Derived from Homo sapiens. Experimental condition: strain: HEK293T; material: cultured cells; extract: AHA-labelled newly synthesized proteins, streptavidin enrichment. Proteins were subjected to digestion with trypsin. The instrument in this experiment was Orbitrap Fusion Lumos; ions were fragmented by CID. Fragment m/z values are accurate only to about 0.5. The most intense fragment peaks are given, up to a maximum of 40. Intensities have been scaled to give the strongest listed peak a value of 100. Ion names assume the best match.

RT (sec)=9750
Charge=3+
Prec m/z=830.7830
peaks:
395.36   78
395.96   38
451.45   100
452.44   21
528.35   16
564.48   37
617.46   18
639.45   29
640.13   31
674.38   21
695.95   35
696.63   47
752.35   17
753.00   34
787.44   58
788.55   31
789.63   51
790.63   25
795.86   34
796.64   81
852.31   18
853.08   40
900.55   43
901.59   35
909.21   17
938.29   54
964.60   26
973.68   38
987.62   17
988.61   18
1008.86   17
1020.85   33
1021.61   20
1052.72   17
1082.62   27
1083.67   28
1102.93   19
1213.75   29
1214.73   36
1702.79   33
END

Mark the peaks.
y1 at 451.45, y2 at 564.48, y4 at 789.63, y4(2+) at 395.36, y8(2+) at 639.45, y9(2+) at 695.95, y10(2+) at 752.35, y11(2+) at 795.86, y12(2+) at 852.31, y13(2+) at 909.21, y16(2+) at 1008.86, y18(2+) at 1102.93, b6 at 617.46, b7 at 674.38, b8 at 787.44, b9 at 900.55, b10 at 987.62, b12 at 1213.75, b19(2+) at 1020.85, b5-H2O at 528.35, b11-H2O at 1082.62, y1+i at 452.44, b8+i at 788.55, y4+i at 790.63

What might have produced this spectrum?
[+42.0106]-MITSAAGIISLLDEDEPQLK[+304.2071] - firm, 99%

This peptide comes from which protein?
26S proteasome non-ATPase regulatory subunit 1 (PSMD1, Q99460), residues 1 to 20.